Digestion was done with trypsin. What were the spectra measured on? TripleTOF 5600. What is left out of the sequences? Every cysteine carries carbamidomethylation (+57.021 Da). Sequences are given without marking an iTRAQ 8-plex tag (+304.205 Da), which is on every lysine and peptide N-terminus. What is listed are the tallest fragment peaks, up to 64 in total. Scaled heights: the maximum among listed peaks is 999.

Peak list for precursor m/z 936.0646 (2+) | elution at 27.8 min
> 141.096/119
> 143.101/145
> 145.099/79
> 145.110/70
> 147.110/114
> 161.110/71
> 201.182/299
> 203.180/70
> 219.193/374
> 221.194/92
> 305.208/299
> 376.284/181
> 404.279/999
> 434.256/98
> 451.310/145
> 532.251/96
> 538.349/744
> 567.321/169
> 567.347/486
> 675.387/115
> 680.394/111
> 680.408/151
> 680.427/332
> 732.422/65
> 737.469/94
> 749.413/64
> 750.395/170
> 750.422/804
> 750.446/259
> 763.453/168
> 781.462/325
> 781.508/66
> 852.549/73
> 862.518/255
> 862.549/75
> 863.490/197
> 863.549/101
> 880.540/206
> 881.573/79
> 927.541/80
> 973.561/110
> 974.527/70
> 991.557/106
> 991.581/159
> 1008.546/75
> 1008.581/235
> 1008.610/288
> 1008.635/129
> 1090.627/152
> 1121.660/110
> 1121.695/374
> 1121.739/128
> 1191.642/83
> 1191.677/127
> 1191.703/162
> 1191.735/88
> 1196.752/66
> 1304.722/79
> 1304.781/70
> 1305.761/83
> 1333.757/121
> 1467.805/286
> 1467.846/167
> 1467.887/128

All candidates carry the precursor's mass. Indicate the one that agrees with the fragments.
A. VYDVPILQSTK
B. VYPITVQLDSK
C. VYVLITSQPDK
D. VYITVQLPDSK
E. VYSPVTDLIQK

Choice D (VYITVQLPDSK).

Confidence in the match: very high, 99%
Interpreted peaks:
mz,ion
376.284,a1
404.279,b1
451.310,y1
538.349,y2
567.347,b2
680.427,b3
732.422,y4-H2O
750.422,y4
763.453,b4-H2O
781.462,b4
852.549,a5
862.549,b5-H2O
880.540,b5
927.541,precursor-NH3^2
973.561,y6-H2O
974.527,y6-NH3
991.581,y6
1008.610,b6
1090.627,y7
1121.695,b7
1191.677,y8
1304.781,y9
1305.761,a9
1333.757,b9
1467.846,y10